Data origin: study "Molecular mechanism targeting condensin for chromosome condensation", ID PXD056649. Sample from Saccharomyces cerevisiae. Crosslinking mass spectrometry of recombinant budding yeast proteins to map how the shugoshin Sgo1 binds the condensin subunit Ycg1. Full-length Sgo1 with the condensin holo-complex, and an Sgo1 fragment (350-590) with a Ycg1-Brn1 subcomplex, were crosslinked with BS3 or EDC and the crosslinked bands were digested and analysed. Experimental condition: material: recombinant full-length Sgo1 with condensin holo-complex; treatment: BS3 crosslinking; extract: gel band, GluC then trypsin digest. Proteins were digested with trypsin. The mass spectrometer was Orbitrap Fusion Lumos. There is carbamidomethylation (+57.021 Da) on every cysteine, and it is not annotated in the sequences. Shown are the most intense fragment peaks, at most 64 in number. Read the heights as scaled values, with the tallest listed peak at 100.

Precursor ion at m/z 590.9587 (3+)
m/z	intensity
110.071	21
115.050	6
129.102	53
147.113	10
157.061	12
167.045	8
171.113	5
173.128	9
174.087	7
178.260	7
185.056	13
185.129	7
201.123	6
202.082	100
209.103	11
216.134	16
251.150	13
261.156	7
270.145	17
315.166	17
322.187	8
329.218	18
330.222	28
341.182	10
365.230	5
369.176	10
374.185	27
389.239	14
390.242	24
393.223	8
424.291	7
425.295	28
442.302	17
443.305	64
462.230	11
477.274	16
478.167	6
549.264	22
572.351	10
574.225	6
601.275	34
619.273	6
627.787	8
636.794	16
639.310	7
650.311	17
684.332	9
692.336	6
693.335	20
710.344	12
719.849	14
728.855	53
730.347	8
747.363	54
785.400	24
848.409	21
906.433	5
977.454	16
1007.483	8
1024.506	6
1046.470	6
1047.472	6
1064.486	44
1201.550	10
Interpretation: SNIALAHSETPTSSNNK (very high, 99%)
Chemical formula: C72H119N23O29; Precursor error: -0.1 ppm; Explained intensity: 64%; Backbone bonds with an ion: 14 of 16; Source protein: BEM1-interacting protein 1 (BOI1, P38041); Position in protein: 661-677; Taxon: Saccharomyces cerevisiae; Measured neutral mass: 1769.854 Da
Explained peaks: y1+ = 147.113 | y2+ = 261.156 | y4+ = 462.230 | y5+ = 549.264 | y6+ = 650.311 | y7+ = 747.363 | y7++ = 374.185 | y8+ = 848.409 | y9+ = 977.454 | y10+ = 1064.486 | y11+ = 1201.550 | y11++ = 601.275 | y12++ = 636.794 | y13++ = 693.335 | y14++ = 728.855 | y15++ = 785.400 | b2+ = 202.082 | b3+ = 315.166 | b10+ = 1024.506 | y1-H2O+ = 129.102 | y10-H2O+ = 1046.470 | y12-H2O++ = 627.787 | y13-H2O++ = 684.332 | y14-H2O++ = 719.849 | b2-NH3+ = 185.056 | b4-NH3+ = 369.176 | b9-NH3+ = 906.433 | b10-NH3+ = 1007.483 | a2+ = 174.087 | internal-IA = 185.129 | internal-AH = 209.103 | internal-LAH = 322.187 | internal-ALAH = 393.223 | imm(H) = 110.071 | y10-H2O+ iso1 = 1047.472